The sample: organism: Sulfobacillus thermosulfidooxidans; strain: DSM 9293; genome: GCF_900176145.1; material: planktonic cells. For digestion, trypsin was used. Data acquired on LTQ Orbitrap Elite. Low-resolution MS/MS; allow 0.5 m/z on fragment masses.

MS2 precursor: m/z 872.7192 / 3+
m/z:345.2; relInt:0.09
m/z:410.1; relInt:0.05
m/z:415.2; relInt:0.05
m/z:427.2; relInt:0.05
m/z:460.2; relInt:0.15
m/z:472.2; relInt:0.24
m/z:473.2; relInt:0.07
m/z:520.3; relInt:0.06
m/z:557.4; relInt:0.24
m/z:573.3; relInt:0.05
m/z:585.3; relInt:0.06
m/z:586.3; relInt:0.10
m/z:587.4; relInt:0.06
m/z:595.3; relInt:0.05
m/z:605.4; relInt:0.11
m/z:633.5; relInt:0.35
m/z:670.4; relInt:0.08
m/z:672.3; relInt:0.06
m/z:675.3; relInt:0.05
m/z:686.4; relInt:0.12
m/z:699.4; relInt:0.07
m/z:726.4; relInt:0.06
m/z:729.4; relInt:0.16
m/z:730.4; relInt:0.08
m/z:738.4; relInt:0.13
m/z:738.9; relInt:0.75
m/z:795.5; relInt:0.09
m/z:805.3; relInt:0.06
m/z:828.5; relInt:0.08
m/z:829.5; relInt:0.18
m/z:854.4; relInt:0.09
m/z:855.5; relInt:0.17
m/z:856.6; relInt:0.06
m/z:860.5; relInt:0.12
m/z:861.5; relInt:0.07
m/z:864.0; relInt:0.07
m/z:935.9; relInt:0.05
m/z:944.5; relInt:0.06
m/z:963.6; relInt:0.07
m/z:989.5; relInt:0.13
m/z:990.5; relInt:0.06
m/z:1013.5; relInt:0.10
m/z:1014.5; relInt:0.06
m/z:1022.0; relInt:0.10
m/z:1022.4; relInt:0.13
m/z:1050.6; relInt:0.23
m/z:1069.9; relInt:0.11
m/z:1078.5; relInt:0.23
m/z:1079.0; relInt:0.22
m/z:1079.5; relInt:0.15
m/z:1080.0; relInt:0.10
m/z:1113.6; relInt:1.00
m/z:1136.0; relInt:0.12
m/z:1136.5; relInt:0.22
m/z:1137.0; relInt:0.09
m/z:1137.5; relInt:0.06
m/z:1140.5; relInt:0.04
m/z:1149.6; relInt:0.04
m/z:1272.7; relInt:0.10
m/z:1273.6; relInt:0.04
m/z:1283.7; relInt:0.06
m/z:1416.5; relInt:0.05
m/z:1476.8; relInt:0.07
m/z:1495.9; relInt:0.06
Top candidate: AGHGFN(deam)AATGEYGDMFEMGVIDPTK (80%)
Peaks accounted for:
- y3+, 345.2
- y4+, 460.2
- y5+, 573.3
- b6+, 585.3
- y6+, 672.3
- b14++, 675.3
- y7+, 729.4
- y7+ isotope, 730.4
- b16-H2O++, 805.3
- b9+, 828.5
- y8+, 860.5
- y8+ isotope, 861.5
- b18++, 944.5
- y9+, 989.5
- y9+ isotope, 990.5
- b20-H2O++, 1013.5
- b20++, 1022.4
- b21-H2O++, 1069.9
- b21++, 1079.0
- y10+, 1136.5